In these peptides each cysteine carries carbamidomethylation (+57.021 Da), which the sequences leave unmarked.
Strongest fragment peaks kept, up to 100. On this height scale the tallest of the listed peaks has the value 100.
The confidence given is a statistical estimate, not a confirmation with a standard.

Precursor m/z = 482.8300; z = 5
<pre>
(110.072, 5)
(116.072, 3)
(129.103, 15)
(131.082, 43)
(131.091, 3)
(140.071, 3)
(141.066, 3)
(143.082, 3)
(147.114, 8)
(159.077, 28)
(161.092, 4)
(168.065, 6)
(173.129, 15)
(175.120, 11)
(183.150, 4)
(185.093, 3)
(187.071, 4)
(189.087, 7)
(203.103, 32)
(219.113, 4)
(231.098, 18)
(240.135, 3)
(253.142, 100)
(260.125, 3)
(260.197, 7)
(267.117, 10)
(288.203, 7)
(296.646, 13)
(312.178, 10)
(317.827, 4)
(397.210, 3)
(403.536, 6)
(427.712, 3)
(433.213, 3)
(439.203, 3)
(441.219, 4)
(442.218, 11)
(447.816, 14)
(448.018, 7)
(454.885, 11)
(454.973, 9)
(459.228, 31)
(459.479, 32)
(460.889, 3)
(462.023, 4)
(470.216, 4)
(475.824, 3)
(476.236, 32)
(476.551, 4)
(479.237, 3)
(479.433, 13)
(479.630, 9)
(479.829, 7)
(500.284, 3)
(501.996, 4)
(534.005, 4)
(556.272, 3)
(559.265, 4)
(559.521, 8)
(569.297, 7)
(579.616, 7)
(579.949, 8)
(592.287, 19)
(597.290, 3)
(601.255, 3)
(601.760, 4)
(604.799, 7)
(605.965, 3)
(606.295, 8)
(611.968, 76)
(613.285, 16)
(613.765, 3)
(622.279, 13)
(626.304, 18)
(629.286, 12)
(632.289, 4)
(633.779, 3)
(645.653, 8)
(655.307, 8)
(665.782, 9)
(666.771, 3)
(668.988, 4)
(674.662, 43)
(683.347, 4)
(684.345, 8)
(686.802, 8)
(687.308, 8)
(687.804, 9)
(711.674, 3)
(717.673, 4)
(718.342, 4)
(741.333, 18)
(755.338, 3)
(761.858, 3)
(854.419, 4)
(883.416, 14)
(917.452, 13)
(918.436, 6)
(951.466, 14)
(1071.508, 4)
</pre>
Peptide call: SATESTPGERGEEKPLDGQEHR [firm]
Theoretical neutral mass: 2409.1157 Da; Precursor mass error: -0.8 ppm; Explained intensity: 39%; Protein match: Chromodomain-helicase-DNA-binding protein 3 (CHD3, Q12873); Position in protein: 1641-1662; Organism: Homo sapiens; Neutral mass: 2409.114 Da; Order taken from the database: S1-A2, G8-E12, E13-K14, G18-Q19
Fragment ions: y1 175.12; y2 312.18; y3 441.22; y5 626.30; y6 741.33; y7 854.42; y7²⁺ 427.71; y8 951.47; y8²⁺ 476.24; y8³⁺ 317.83; y10²⁺ 604.80; y10³⁺ 403.54; y15³⁺ 579.62; y16²⁺ 917.45; y16³⁺ 611.97; y17³⁺ 645.65; y18³⁺ 674.66; y19³⁺ 717.67; b2 159.08; b3 260.13; b12²⁺ 601.76; b2-H2O 141.07; a2 131.08; precursor-H2O⁵⁺ 479.24; precursor-NH3⁵⁺ 479.43; Imm-H 110.07; precursor-NH3⁵⁺ M+1 479.63; precursor-NH3⁵⁺ M+2 479.83; y15³⁺ M+1 579.95

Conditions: Sample from Homo sapiens. Proteins were subjected to digestion with trypsin. These are HCD spectra.